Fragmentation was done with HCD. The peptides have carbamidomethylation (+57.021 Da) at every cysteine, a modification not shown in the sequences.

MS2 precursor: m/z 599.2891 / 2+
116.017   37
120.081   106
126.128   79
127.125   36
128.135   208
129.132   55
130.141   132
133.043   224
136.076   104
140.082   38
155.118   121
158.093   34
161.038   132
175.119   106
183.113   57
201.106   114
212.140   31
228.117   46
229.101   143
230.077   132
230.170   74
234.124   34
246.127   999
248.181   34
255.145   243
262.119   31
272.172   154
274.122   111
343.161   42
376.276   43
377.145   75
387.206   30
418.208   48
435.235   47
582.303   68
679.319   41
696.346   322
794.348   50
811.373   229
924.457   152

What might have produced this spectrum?
* CLLN(+0.98)NFYPR (99%)

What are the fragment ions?
120.081 is imm. F | 133.043 is a1 | 136.076 is imm. Y | 158.093 is y1-NH3 | 175.119 is y1 | 230.077 is int N(+0.98)N | 234.124 is int NF-CO | 246.127 is a2 | 255.145 is y2-NH3 | 262.119 is int NF | 272.172 is y2 | 274.122 is b2 | 343.161 is int LN(+0.98)N | 377.145 is int N(+0.98)NF | 387.206 is b3 | 418.208 is y3-NH3 | 435.235 is y3 | 582.303 is y4 | 679.319 is y5-NH3 | 696.346 is y5 | 794.348 is y6-NH3 | 811.373 is y6 | 924.457 is y7

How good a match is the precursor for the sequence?
Theoretical m/z = 599.2897, thus error = -1.0 ppm.

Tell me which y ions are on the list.
y1, y2, y3, y4, y5, y6 and y7.

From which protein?
Immunoglobulin kappa constant (IGKC, P01834), residues 27 to 35; number of other genes with the same peptide: 1.